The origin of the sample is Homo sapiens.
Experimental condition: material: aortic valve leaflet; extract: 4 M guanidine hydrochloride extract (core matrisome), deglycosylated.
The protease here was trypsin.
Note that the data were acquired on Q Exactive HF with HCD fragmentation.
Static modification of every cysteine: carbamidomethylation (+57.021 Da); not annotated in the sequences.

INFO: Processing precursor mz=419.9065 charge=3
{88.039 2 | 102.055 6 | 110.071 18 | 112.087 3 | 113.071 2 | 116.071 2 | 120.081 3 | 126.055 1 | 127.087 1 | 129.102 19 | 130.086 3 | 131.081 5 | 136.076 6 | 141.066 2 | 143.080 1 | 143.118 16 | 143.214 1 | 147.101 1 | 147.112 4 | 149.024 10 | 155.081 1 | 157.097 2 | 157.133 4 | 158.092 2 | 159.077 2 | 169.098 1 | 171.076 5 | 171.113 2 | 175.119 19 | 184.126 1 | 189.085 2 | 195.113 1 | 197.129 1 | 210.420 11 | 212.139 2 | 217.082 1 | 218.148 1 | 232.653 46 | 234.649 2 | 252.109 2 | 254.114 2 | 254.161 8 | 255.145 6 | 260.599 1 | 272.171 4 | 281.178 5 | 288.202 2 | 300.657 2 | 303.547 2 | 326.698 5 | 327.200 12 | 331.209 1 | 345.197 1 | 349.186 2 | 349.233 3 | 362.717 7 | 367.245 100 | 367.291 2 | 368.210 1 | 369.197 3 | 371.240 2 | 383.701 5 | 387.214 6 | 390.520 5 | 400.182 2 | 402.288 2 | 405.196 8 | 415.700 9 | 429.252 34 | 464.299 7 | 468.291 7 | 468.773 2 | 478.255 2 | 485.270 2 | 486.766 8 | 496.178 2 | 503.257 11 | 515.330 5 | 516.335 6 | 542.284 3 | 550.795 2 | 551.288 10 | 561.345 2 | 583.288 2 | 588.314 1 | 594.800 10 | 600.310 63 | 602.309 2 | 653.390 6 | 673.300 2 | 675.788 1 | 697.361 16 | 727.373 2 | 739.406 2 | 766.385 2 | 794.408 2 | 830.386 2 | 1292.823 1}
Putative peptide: RPLPPPPGSSPR (0.99)
Formula: C56H92N18O15
Monoisotopic mass: 1256.6990 Da
Precursor mass error: -1.0 ppm
Explained intensity: 48%
Backbone bonds with an ion: 8 of 11
Protein's organism: Homo sapiens
Observed mass: 1256.698 Da
Residues the ladder does not order: R1-P2, G8-S10
Identified fragments:
112.087 imm(R-NH3)
127.087 int(PG-CO)
155.081 int(PG)
158.092 y1-NH3
175.119 y1
184.126 b3++
195.113 int(PP)
232.653 b4++
254.161 b2
255.145 y2-NH3
272.171 y2
281.178 b5++
300.657 y6++
349.186 y7++
349.233 b3-H2O
367.245 b3
464.299 b4
503.257 y5
561.345 b5
583.288 y6-NH3
600.310 y6
697.361 y7
794.408 y8